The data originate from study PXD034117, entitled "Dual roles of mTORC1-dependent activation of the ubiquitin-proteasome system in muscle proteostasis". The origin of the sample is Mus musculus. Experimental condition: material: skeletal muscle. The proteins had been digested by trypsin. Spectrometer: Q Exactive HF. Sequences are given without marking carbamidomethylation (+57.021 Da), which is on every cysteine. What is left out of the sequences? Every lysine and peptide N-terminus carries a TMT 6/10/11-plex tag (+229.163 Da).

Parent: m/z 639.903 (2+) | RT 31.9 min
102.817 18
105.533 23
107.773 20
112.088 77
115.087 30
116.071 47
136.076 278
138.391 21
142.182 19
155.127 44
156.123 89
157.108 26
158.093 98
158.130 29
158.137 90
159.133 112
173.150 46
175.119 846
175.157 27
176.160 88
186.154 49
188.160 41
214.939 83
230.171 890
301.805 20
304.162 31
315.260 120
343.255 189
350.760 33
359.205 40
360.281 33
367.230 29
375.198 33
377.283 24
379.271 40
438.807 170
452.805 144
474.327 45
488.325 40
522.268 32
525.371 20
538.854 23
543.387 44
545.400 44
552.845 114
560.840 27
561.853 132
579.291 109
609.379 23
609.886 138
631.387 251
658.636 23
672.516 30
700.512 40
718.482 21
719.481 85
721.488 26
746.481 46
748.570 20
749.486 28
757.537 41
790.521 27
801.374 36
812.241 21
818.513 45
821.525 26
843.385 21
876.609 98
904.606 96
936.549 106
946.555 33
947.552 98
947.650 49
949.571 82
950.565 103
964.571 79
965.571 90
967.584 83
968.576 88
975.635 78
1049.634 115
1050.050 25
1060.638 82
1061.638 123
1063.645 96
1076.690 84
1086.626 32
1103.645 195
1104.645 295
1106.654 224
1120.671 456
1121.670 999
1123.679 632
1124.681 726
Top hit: LKGFAER
Probability correct: 99%
Explained intensity: 33%; Backbone bonds with an ion: 6 of 6; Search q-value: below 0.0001; Order not shown by the fragments: none
Peak labels:
175.119 y1+
304.162 y2+
375.198 y3+
522.268 y4+
579.291 y5+
936.549 y6+
343.255 b1+
700.512 b2+
757.537 b3+
904.606 b4+
452.805 b4++
975.635 b5+
488.325 b5++
552.845 b6++
157.108 y1-H2O+
158.093 y1-NH3+
315.260 a1+
672.516 a2+
876.609 a4+
947.650 a5+
631.387 p-NH3++
112.088 R-NH3 immonium
230.171 whole tag